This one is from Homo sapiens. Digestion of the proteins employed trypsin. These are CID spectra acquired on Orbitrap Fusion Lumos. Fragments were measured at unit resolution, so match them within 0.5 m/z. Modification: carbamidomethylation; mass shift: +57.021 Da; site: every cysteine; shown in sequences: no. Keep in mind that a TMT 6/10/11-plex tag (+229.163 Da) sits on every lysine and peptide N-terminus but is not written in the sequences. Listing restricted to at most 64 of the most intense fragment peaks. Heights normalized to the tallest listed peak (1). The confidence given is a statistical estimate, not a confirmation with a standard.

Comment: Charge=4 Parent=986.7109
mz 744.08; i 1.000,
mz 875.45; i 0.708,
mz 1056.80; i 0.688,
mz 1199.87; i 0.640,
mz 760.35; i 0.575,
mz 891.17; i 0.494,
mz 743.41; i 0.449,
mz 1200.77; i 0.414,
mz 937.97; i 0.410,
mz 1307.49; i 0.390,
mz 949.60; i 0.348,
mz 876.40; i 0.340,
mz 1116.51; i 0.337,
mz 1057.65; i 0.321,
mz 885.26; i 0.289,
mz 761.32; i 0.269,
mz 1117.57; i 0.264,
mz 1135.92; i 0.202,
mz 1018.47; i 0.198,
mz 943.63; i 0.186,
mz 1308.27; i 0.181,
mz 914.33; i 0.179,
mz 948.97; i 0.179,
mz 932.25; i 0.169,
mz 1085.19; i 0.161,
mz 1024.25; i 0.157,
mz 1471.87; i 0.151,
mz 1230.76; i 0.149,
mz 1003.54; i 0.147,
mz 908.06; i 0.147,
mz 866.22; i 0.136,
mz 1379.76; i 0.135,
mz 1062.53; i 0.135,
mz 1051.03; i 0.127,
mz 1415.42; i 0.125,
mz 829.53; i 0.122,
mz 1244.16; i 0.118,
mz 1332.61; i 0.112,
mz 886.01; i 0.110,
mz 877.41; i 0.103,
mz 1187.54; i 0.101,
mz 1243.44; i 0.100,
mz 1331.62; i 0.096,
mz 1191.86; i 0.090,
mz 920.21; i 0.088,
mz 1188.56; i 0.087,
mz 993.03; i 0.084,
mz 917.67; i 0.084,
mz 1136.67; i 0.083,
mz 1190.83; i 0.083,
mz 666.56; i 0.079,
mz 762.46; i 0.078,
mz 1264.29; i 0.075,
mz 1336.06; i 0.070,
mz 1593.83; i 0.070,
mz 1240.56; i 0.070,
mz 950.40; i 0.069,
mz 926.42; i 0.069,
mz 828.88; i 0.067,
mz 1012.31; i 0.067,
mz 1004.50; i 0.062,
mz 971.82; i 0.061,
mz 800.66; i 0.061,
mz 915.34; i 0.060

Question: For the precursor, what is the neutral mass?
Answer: 3942.814 Da [(m/z − 1.00728) × 4].

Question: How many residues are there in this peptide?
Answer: Residues: 35.

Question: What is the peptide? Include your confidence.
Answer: EAASLLEAGEERPGEQSQGTQSQGSALQDPECFAH
P(correct): 0.99

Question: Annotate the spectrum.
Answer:
666.56,y12^2
743.41,b12^2 or y6-17
760.35,y6
761.32,y6 13C
875.45,y7
876.40,y7 13C
885.26,b15^2
908.06,y17-18^2
943.63,b7
948.97,b16^2
1003.54,y8
1004.50,y8 13C
1056.80,b18^2
1085.19,b19^2
1116.51,y9
1117.57,y9 13C
1135.92,b20^2
1187.54,y10
1188.56,y10 13C
1190.83,b21-18^2
1199.87,b21^2
1243.44,b22^2
1307.49,b23^2
1331.62,y12
1336.06,b24^2

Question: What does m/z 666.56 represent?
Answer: m/z 666.56 is due to y12^2, that is, the last 12 residues (GSALQDPECFAH), charge 2+.

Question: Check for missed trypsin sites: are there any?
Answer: Zero missed sites.